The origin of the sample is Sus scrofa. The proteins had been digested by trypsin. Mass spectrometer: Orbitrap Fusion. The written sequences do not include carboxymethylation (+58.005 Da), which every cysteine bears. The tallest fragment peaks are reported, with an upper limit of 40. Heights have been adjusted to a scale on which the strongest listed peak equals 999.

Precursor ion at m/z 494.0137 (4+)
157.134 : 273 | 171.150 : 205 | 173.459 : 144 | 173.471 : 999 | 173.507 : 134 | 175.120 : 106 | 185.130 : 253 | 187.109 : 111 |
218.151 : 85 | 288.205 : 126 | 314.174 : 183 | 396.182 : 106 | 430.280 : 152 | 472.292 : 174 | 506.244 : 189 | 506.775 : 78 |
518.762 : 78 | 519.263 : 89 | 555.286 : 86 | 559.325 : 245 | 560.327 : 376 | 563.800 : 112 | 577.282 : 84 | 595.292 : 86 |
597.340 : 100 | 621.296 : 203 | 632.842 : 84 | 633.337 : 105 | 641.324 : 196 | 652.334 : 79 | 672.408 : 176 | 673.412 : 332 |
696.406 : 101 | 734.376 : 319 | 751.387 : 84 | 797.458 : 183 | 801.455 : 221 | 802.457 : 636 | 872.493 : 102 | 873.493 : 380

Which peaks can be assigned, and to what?
218.151 y2
506.775 y9^2+
555.286 y10-17^2+
563.800 y10^2+
597.340 y5
621.296 b5
696.406 y6
734.376 b6
797.458 y7

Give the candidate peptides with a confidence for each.
TKDEFLINSQTVEHIAK (99%)
Further peaks fit a co-eluting peptide: LAELEAALR (2+), giving y1 175.120, b2 185.130, y2 288.205, b3 314.174, y4 430.280, y5 559.325, y6 672.408, y7 801.455, y8 872.493